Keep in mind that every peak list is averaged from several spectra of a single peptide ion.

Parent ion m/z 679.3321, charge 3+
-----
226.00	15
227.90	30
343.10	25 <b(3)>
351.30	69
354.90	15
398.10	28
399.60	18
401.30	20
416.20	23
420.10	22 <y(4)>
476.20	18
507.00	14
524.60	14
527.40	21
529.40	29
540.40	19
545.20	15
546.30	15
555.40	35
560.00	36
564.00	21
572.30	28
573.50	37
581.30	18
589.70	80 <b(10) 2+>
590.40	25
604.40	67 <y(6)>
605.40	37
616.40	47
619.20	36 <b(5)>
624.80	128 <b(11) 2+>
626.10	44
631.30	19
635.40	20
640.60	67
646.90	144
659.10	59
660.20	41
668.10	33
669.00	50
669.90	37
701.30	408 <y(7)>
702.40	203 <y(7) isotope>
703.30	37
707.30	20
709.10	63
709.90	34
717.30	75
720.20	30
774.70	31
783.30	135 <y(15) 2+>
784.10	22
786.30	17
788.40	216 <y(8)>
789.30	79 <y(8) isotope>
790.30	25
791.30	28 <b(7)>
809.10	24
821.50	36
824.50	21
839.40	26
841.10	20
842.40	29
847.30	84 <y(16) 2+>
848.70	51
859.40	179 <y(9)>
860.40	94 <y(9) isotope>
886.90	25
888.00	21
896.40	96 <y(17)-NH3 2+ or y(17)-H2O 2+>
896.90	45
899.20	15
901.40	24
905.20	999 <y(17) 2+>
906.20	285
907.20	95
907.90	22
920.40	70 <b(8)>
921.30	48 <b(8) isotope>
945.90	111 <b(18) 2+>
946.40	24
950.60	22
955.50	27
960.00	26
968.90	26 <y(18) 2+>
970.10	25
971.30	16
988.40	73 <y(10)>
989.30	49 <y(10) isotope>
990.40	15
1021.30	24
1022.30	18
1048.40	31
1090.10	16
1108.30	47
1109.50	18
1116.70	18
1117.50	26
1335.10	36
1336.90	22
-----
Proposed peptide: VKDEFTAEKEASPPSSADK, probability 99%
Elemental formula: C87H138N22O34 | Calculated monoisotopic mass: 2034.9746 Da | Backbone bonds with an ion: 14 of 18 | From protein: Microtubule-associated protein 2 (Map2, P15146) | Taxon: Rattus norvegicus

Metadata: The sample was obtained from Rattus norvegicus. Fragmentation type: CID. Low-resolution MS/MS; allow 0.5 m/z on fragment masses.